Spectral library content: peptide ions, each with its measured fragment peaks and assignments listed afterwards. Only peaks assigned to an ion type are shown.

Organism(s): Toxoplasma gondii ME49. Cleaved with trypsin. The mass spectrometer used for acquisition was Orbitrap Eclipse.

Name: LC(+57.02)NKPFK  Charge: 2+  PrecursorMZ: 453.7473
mz = 84.0805 rel = 25 assignment = imm. K-NH3,
mz = 86.0961 rel = 100 assignment = imm. L/I,
mz = 129.1019 rel = 33 assignment = y1-H2O,
mz = 130.0858 rel = 14 assignment = y1-NH3,
mz = 133.0427 rel = 7 assignment = imm. C(cam),
mz = 147.1126 rel = 22 assignment = y1,
mz = 217.1337 rel = 8 assignment = int(PF-CO),
mz = 243.1451 rel = 8 assignment = int(NK),
mz = 245.1285 rel = 10 assignment = int(PF),
mz = 246.1273 rel = 8 assignment = a2,
mz = 274.1222 rel = 11 assignment = b2,
mz = 275.0808 rel = 10 assignment = int(C(+57.02)N),
mz = 294.1814 rel = 9 assignment = y2,
mz = 373.2233 rel = 9 assignment = y3-H2O,
mz = 388.6931 rel = 7 assignment = y6-NH3 2+,
mz = 391.2344 rel = 63 assignment = y3,
mz = 397.2050 rel = 27 assignment = y6 2+,
mz = 403.1773 rel = 9 assignment = int(C(+57.02)NK),
mz = 445.2343 rel = 5 assignment = precursor-NH3 2+,
mz = 519.3286 rel = 11 assignment = y4,
mz = 616.3444 rel = 6 assignment = y5-NH3,
mz = 633.3720 rel = 32 assignment = y5,
mz = 776.3748 rel = 12 assignment = y6-NH3,
mz = 793.4015 rel = 68 assignment = y6
How sure: 99%

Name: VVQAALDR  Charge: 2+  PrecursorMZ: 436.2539
mz = 84.0441 rel = 11 assignment = imm. Q-NH3,
mz = 86.0961 rel = 50 assignment = imm. L/I,
mz = 101.0706 rel = 20 assignment = imm. Q,
mz = 171.1488 rel = 69 assignment = a2,
mz = 175.1188 rel = 48 assignment = y1,
mz = 199.1438 rel = 13 assignment = b2,
mz = 228.1345 rel = 11 assignment = int(VQ),
mz = 328.1792 rel = 31 assignment = y6-H2O 2+,
mz = 474.2654 rel = 21 assignment = y4,
mz = 545.3047 rel = 60 assignment = y5,
mz = 656.3372 rel = 24 assignment = y6-NH3,
mz = 673.3619 rel = 100 assignment = y6,
mz = 772.4303 rel = 40 assignment = y7
How sure: 99%